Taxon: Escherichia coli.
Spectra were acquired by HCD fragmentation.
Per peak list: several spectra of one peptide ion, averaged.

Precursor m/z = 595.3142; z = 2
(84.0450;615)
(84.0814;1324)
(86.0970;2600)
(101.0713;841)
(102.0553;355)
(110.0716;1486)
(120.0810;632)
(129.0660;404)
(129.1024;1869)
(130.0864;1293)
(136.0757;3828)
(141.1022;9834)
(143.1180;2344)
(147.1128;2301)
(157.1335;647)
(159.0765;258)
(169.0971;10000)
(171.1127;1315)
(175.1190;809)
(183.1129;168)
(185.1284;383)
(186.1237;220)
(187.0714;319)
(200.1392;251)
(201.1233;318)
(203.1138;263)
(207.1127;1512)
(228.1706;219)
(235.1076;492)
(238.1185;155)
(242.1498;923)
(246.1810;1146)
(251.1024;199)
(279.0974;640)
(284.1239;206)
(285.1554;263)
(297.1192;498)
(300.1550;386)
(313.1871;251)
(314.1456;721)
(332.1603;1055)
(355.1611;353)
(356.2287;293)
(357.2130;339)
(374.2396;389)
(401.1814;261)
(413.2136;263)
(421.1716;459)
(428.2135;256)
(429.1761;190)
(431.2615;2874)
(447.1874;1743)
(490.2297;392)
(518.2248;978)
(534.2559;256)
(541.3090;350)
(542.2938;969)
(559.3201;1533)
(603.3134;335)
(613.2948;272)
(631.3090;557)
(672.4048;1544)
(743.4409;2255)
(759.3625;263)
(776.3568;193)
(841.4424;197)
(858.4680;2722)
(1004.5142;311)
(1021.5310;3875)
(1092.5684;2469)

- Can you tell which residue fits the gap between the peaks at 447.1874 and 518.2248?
  The match is alanine (A): gap 71.0374, residue mass 71.0371.

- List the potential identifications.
  PAYDALQGQVK (confidence 99%)

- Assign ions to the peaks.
  84.0450 is Imm-Q-NH3, 84.0814 is Imm-K-NH3, 86.0970 is Imm-L/I, 101.0713 is Imm-Q, 129.1024 is y(1)-H2O, 130.0864 is y(1)-NH3, 136.0757 is Imm-Y, 141.1022 is a(2), 147.1128 is y(1), 157.1335 is int(AL-CO), 159.0765 is int(DA-CO), 169.0971 is b(2), 185.1284 is int(AL), 187.0714 is int(DA), 207.1127 is int(AY-CO), 228.1706 is y(2)-H2O, 235.1076 is int(AY), 242.1498 is int(LQ), 246.1810 is y(2), 251.1024 is int(YD-CO), 279.0974 is int(YD), 285.1554 is int(GQV), 300.1550 is int(DAL), 313.1871 is int(ALQ), 314.1456 is int(QGQ), 332.1603 is b(3), 356.2287 is y(3)-H2O, 357.2130 is y(3)-NH3, 374.2396 is y(3), 413.2136 is int(QGQV), 421.1716 is int(AYDA), 428.2135 is int(DALQ), 429.1761 is b(4)-H2O, 431.2615 is y(4), 447.1874 is b(4), 490.2297 is a(5), 518.2248 is b(5), 542.2938 is y(5)-NH3, 559.3201 is y(5), 603.3134 is a(6), 613.2948 is b(6)-H2O, 631.3090 is b(6), 672.4048 is y(6), 743.4409 is y(7), 759.3625 is b(7), 841.4424 is y(8)-NH3, 858.4680 is y(8), 1021.5310 is y(9), 1092.5684 is y(10)